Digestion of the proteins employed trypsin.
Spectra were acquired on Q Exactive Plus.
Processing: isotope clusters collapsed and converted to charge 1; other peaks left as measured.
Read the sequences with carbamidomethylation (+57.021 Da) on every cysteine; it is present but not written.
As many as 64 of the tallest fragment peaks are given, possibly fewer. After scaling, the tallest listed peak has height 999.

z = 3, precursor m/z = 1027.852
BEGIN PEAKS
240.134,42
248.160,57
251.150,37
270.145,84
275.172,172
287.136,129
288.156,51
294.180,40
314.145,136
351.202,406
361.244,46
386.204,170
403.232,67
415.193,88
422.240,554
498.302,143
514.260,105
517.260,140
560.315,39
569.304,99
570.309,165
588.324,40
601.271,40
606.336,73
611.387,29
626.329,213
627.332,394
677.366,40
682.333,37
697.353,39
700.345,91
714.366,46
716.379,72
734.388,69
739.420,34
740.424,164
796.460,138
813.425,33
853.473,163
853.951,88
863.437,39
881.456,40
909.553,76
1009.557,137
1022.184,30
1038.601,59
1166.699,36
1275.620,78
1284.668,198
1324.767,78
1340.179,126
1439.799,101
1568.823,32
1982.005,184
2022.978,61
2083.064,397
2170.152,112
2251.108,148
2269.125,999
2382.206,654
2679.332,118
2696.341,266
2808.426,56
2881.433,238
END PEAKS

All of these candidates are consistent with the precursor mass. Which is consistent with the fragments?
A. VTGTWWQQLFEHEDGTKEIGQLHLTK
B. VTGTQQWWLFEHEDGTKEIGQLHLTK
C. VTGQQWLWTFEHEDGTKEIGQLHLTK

Final answer: C, VTGQQWLWTFEHEDGTKEIGQLHLTK.

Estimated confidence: 0.99
Annotated peaks: 240.13 (b3-H2O), 248.16 (y2), 251.15 (internal-LH), 287.14 (internal-TGQ), 314.15 (internal-GQQ), 361.24 (y3), 386.20 (b4), 415.19 (internal-TGQQ), 498.30 (y4), 514.26 (b5), 611.39 (y5), 682.33 (b6-H2O), 700.35 (b6), 796.46 (y7), 813.43 (b7), 909.55 (y8), 1022.18 (prec-NH3+++), 1038.60 (y9), 1166.70 (y10), 1275.62 (y21-H2O++), 1284.67 (y21++), 1324.77 (y12), 1340.18 (y22-NH3++), 1439.80 (y13), 1568.82 (y14), 1982.01 (y17), 2083.06 (y18), 2251.11 (y19-H2O), 2269.13 (y19), 2382.21 (y20), 2679.33 (y22-NH3), 2696.34 (y22), 2881.43 (y24)